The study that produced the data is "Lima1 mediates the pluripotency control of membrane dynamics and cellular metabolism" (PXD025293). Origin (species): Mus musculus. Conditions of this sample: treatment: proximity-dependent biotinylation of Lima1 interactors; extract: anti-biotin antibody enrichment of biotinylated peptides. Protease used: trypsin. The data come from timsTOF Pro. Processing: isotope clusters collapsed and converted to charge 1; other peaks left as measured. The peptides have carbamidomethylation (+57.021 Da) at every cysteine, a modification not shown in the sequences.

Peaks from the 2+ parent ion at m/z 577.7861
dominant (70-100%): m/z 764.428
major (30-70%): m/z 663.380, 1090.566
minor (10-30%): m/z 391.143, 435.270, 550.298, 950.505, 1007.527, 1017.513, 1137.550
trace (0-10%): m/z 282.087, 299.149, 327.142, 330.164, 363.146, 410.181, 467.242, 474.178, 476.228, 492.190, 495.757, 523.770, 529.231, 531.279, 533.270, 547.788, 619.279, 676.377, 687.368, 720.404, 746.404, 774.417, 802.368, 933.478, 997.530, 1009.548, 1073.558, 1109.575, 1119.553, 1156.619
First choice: M(+15.99)GWTLDFLR
Assignment confidence: 99%
Calculated mass: 1153.5590 Da | Matched intensity: 67% | Cleavages seen: 6 of 8 | Protein match: Apoptosis regulator BAX (Bax, Q07813) | Location: 137-145 | Precursor neutral mass: 1153.558 Da | Specificity: one end was not made by the enzyme | Order not fixed by the main ion series: F7-R9
Peak identities:
b3-CH4SO	327.14
internal TLD	330.16
a3	363.15
b3	391.14
y3	435.27
y7-NH3++	467.24
b4-H2O	474.18
b4	492.19
y8-NH3++	495.76
y4-NH3	533.27
y4	550.30
y5	663.38
y6	764.43
y7-NH3	933.48
y7	950.51
y8	1007.53